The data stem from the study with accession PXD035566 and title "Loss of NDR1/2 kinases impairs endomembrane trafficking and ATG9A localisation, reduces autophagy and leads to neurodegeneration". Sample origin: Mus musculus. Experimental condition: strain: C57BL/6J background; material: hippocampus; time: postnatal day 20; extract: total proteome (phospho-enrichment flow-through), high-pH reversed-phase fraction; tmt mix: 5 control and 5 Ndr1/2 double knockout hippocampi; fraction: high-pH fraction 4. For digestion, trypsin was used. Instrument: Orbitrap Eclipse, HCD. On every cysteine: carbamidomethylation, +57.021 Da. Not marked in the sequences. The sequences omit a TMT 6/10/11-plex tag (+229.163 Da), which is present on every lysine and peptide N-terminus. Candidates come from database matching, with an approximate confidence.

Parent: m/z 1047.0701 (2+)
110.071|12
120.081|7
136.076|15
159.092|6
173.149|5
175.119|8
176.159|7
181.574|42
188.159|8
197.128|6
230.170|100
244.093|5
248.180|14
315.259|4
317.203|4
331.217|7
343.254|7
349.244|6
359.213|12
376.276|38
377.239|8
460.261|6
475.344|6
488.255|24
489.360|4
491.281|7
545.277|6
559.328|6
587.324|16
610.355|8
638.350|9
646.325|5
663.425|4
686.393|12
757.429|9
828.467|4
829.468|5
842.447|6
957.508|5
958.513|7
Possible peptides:
1) EEVVAAEVGWMTSVK [0.99]
PTMs: only the fixed ones | Formula: C88[13C]8H155N19[15N]2O28S | Monoisotopic mass: 2092.1280 Da | Error: -1.1 ppm | Matched intensity: 54% | Bonds covered: 10 of 14 | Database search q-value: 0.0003 | From protein: Calcium-activated potassium channel subunit alpha-1 (Kcnma1, Q08460) | Position in protein: 149-163 | Protein's organism: Mus musculus
Ion assignments:
- 376.276: y1
- 475.344: y2
- 663.425: y4
- 359.213: b1
- 488.255: b2
- 587.324: b3
- 686.393: b4
- 757.429: b5
- 828.467: b6
- 957.508: b7
- 331.217: a1
- 460.261: a2
- 559.328: a3
- 159.092: immonium W
- 230.170: intact tag